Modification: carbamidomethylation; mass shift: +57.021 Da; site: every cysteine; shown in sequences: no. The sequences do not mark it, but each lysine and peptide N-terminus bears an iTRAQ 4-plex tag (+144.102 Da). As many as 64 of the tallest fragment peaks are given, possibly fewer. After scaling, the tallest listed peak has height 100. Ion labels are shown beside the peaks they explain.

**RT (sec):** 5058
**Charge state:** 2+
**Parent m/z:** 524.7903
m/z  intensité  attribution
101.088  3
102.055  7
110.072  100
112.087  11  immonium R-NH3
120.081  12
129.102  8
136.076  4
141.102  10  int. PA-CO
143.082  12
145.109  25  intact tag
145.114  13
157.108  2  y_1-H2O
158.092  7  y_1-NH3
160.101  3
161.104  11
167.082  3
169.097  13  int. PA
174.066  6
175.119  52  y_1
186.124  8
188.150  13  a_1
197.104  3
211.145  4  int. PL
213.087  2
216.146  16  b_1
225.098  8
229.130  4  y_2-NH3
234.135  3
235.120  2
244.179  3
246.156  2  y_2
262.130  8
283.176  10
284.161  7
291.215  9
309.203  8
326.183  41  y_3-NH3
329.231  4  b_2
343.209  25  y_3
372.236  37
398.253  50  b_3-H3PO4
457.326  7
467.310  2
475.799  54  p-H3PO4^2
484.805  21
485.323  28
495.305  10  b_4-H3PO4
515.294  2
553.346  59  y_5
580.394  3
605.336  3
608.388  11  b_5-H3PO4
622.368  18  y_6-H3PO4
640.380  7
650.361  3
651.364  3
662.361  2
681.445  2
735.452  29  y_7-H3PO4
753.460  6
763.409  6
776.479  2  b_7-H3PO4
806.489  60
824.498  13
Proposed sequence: ALS(ph)PLPAR (near certain)
Modifications: phosphorylation on S3; Molecular formula: C41[13C]3H78N12[15N]O14P; Calculated monoisotopic mass: 1047.5600 Da; Mass error: +5.8 ppm; Share of listed intensity explained: 50%; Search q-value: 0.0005; Source protein: Pleckstrin homology-like domain family B member 1 (Phldb1, Q6PDH0); Residues: 470-477; Taxon: Mus musculus; Precursor neutral mass: 1047.566 Da; Order not shown by the fragments: P4-L5

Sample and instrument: The sample derives from Mus musculus. Sample conditions: material: primary astrocytes; extract: singly phosphorylated peptides; fraction: 2. enzyme=trypsin. Measured on Q Exactive.